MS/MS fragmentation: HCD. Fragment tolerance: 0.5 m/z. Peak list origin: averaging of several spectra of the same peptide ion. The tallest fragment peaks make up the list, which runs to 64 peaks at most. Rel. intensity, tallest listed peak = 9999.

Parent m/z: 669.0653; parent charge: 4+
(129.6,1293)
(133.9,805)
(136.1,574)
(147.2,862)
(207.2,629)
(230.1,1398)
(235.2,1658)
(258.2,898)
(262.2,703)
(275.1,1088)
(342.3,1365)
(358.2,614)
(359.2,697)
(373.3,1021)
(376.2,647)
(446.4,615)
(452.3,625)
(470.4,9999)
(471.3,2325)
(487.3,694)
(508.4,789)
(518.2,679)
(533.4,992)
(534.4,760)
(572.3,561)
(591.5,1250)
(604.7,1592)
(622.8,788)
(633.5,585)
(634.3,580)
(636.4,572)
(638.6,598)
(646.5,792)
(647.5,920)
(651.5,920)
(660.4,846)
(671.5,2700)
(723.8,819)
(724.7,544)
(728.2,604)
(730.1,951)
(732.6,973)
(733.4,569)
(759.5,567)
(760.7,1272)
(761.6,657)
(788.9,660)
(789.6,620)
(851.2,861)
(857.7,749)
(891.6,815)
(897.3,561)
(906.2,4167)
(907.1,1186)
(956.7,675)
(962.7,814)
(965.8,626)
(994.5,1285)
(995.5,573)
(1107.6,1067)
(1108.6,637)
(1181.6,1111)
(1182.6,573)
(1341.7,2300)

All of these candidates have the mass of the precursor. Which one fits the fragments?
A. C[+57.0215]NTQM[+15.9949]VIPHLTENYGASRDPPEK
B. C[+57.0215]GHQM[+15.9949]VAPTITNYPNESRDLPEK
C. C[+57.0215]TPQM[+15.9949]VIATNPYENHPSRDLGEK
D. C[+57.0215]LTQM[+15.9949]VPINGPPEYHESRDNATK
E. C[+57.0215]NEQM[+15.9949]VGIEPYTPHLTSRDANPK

The answer is A. Totals of matched b and y ions: 16 for A, 6 for B, 9 for C, 9 for D and 5 for E.

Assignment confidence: secure, 99%
Annotation:
136.1	imm Y
147.2	y1
258.2	b2-NH3 or y2-H2O
275.1	b2
358.2	b3-H2O
359.2	b3-NH3
373.3	y3
376.2	b3
452.3	y4-H2O
470.4	y4
471.3	y4 M+1
604.7	y16(3+)
647.5	b11-H2O(2+)
732.6	y13(2+)
788.9	y14(2+)
857.7	y15(2+)
906.2	y16(2+)
956.7	y9
962.7	y17(2+)